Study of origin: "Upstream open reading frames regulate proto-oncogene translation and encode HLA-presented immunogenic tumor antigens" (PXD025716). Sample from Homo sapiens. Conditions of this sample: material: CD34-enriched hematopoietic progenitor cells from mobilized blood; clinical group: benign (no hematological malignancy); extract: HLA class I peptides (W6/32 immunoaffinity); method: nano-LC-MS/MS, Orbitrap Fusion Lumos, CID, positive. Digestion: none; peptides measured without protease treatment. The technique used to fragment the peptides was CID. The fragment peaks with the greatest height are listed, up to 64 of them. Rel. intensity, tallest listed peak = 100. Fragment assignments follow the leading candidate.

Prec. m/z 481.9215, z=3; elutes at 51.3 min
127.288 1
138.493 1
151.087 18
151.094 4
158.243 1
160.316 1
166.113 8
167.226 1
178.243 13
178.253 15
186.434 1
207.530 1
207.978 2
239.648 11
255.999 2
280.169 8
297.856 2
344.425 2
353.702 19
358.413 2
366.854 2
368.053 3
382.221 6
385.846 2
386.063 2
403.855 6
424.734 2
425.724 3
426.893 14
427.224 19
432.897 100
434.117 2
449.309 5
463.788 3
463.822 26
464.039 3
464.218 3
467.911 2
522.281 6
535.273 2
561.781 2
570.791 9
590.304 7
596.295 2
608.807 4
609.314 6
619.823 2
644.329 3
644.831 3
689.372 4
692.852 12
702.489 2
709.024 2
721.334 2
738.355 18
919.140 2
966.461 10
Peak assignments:
239.648 y3(2+)
353.702 y5(2+)
535.273 y8(2+)
608.807 y9(2+)
644.329 y10(2+)
522.281 b4
609.314 b5
738.355 b6
966.461 b8
561.781 b9(2+)
590.304 y4-NH3
689.372 y5-NH3
721.334 b6-NH3
644.831 y10(2+) iso1
Top hit: RAFFSEVERRF
Confidence: 99%
Modified residues: none; Formula: C66H98N20O17; Monoisotopic mass: 1442.7419 Da; Mass error: +0.5 ppm; Matched intensity: 23%; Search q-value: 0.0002; Protein match: Proliferation-associated protein 2G4 (PA2G4, Q9UQ80); Location: 263-273; Taxon: Homo sapiens; Measured neutral mass: 1442.743 Da; Residues whose order the peaks leave open: V7-E8, R10-F11